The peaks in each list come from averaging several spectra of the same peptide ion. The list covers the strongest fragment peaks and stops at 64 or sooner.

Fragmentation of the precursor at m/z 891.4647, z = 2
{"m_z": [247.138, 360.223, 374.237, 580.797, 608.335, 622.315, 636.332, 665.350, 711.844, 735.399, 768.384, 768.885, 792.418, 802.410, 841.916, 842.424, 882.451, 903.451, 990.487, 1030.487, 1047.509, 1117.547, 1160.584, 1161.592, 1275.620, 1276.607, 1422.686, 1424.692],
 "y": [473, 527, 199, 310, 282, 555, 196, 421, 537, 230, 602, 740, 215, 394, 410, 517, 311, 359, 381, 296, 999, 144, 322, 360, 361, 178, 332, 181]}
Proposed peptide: VFLFDLGSTHGSFINK
Confidence in the match: 99%
Modified residues: none
Theoretical neutral mass: 1780.9148 Da
Cleavages seen: 12 of 15
Residues whose order the peaks leave open: S12-F13, I14-K16
Assignments:
247.14,b2
360.22,b3
374.24,y3
580.80,y11++
608.34,y5
622.32,b5
665.35,y6
711.84,y13++
735.40,b6
768.38,y14++
768.89,y14++ 13C
792.42,b7
802.41,y7
841.92,y15++
842.42,y15++ 13C
882.45,p-H2O++
903.45,y8
990.49,y9
1030.49,y10-NH3
1047.51,y10
1117.55,b10
1160.58,y11
1161.59,y11 13C
1275.62,y12
1276.61,y12 13C
1422.69,y13

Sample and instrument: The sample is from Zea mays. MS/MS fragmentation: CID.